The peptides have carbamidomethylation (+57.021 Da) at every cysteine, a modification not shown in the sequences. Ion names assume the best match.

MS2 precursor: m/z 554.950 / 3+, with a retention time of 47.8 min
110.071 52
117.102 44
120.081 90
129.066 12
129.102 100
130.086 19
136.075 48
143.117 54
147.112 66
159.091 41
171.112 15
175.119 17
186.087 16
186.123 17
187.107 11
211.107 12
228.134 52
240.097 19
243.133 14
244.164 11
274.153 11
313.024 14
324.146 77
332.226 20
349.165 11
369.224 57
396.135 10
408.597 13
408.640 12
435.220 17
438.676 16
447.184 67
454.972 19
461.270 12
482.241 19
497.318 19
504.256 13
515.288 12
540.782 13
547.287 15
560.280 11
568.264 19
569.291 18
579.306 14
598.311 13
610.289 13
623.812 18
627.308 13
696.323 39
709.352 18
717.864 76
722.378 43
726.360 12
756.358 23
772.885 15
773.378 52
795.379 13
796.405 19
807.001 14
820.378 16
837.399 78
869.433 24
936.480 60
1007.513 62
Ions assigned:
m/z 147.11: y1 +K
m/z 332.23: y3 +GK
m/z 461.27: y4 +E
m/z 722.38: y6 +NF
m/z 837.40: y7 +D
m/z 936.48: y8 +V
m/z 1007.51: y9 +A
m/z 504.26: y9(2+)
m/z 717.86: y13(2+)
m/z 228.13: b2 +VQ
m/z 129.10: y1-18
m/z 130.09: y1-17
m/z 820.38: y7-17
m/z 623.81: y11-18(2+)
m/z 772.89: y14-18(2+)
m/z 773.38: y14-17(2+)
m/z 211.11: b2-17
m/z 709.35: b7-17
m/z 120.08: immonium F
ID: VQGLEQAVDNFEGKK isolated at M+1
Chance of being right: 85%
Other contenders: VQGLEQ(+0.98)AVDNFEGKK (confidence 5%)
Modifications: none
Theoretical neutral mass: 1660.8420 Da
Share of listed intensity explained: 45%
From protein: BAG family molecular chaperone regulator 3 (BAG3, O95817)
Protein positions: 432-446
Order not shown by the fragments: V1-Q2, G3-Q6, N10-F11, G13-K14

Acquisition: The biological source of the sample is Homo sapiens. Proteins were cut into peptides with trypsin. MS2 fragmentation method: HCD.